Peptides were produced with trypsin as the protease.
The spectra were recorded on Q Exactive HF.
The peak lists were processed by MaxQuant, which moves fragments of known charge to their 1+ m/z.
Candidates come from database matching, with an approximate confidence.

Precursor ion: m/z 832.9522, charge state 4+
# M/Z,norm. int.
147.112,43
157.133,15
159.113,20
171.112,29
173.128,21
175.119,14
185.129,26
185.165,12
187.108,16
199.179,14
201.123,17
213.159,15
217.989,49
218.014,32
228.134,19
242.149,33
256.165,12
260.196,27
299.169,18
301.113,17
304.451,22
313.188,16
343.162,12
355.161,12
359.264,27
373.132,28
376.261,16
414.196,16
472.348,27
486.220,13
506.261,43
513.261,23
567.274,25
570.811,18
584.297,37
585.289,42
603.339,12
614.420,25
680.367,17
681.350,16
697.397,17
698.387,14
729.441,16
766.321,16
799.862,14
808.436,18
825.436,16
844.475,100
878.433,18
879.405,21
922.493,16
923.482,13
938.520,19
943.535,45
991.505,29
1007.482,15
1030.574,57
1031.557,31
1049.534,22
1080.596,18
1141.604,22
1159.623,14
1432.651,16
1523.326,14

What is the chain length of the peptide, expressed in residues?
The peptide is 31 residues long.

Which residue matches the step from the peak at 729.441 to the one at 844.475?
Gap 115.034: aspartate (D), residue mass 115.027.

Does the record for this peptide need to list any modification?
No, there is none to report.

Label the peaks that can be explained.
147.11: y1
157.13: LA-CO internal
159.11: SV-CO internal
171.11: b2
173.13: VT-CO internal
185.13: LA internal
185.17: IV-CO internal
187.11: SV internal
201.12: VT internal
213.16: IV internal
228.13: NL internal
242.15: IQ internal
256.17: LAA internal
260.20: y2
299.17: NLA internal
301.11: ADN internal
313.19: AIQ internal
343.16: DNL internal
359.26: y3
373.13: DDAA internal
414.20: ADNL internal
472.35: y4
513.26: b5
567.27: b6-NH3
570.81: y11-H2O^2
584.30: b6
614.42: y6
680.37: b7-NH3
697.40: b7
729.44: y7
825.44: b8
844.48: y8
938.52: b9
943.54: y9
1030.57: y10
1080.60: b11
1141.60: y11-NH3

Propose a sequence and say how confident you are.
1. VADNLAIQLAAVTEDKYEILQSVDDAAIVIK, probability 99%

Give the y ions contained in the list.
y1, y2, y3, y4, y6, y7, y8, y9 and y10.